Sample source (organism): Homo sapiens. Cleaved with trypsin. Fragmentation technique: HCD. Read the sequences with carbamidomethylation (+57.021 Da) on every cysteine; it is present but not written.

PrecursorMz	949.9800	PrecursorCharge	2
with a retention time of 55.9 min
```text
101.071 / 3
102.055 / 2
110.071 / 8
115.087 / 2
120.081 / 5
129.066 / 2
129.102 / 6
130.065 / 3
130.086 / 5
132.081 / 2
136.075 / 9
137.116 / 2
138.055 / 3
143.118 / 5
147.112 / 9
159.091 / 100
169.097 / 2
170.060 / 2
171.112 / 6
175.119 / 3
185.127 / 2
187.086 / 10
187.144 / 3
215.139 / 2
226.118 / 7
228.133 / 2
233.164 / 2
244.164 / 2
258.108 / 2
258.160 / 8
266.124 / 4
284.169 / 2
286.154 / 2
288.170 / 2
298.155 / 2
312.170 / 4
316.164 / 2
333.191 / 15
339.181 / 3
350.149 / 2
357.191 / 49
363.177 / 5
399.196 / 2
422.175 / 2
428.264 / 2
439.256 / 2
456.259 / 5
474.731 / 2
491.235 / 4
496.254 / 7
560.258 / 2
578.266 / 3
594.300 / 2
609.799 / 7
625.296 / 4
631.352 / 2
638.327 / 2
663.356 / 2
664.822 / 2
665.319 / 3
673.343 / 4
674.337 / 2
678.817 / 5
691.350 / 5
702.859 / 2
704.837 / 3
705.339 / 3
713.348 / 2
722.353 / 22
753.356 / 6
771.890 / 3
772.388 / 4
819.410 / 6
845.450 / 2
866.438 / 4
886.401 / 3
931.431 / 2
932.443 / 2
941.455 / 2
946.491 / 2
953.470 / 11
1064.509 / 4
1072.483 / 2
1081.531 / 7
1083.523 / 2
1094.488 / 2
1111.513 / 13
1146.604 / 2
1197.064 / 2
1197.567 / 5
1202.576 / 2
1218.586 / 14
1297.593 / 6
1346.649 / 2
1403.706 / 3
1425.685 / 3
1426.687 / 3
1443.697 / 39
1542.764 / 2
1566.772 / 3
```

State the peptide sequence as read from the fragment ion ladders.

In neutral form, the 2+ precursor at m/z 949.9800 has a mass of 1897.945 Da.

Here is the y series, read from the C-terminus and starting from water plus a proton (19.018):
y1 147.112: +128.094 = K
y2 333.191: +186.079 = W
y3 496.254: +163.063 = Y
y4 625.296: +129.042 = E
y5 753.356: +128.060 = Q
y6 866.438: +113.082 = L/I
y7 953.470: +87.032 = S
y8 1081.531: +128.061 = Q
y9 1218.586: +137.055 = H
y10 1346.649: +128.063 = Q
y11 1443.697: +97.048 = P
y12 1542.764: +99.067 = V
Intact peptide (MH+) less the final y ion: 356.19 = an unresolved gap

b ions in order from the N-terminus, measured from a proton (1.007):
b2 171.112: +170.105 = a gap, perhaps A + V, or G + L/I
b3 357.191: +186.079 = W
b4 456.259: +99.068 = V
b 946.491: +490.232 = an unresolved gap
b 1146.604: +200.113 = a gap, perhaps L/I + S, or T + V
b 1403.706: +257.102 = a gap, perhaps A + W, or C(+57.02) + P, or E + Q
b 1566.772: +163.066 = Y
Delta (MH+ - H2O - last b): 314.17 = a gap, perhaps K + W

Partial sequence: [170.105]WVPQHQSLQEYWK. L stands for leucine or isoleucine, which have the same mass.

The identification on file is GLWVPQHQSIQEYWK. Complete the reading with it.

Gap 170.105 -> GL (170.106)
Peptide mass: 1897.948 Da (calculated).

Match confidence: 99%
Assigned peaks: 101.071 Q immonium, 102.055 E immonium, 110.071 H immonium, 129.102 y1-H2O, 130.086 y1-NH3, 136.075 Y immonium, 143.118 a2, 147.112 y1, 159.091 W immonium, 171.112 b2, 226.118 internal PQ, 258.108 internal QE, 258.160 internal WV-CO, 266.124 internal QH, 286.154 internal WV, 316.164 y2-NH3, 333.191 y2, 339.181 b3-H2O, 350.149 internal YW, 357.191 b3, 363.177 internal PQH, 428.264 a4, 456.259 b4, 491.235 internal PQHQ, 496.254 y3, 578.266 internal PQHQS, 609.799 y9++, 625.296 y4, 663.356 b6-H2O, 664.822 y10-H2O++, 665.319 y10-NH3++, 691.350 internal PQHQSI, 713.348 y11-H2O++, 722.353 y11++, 753.356 y5, 771.890 y12++, 772.388 y12++ isotope, 866.438 y6, 946.491 b8, 953.470 y7, 1064.509 y8-NH3, 1081.531 y8, 1146.604 b10, 1218.586 y9, 1346.649 y10, 1403.706 b12, 1425.685 y11-H2O, 1426.687 y11-H2O isotope, 1443.697 y11, 1542.764 y12, 1566.772 b13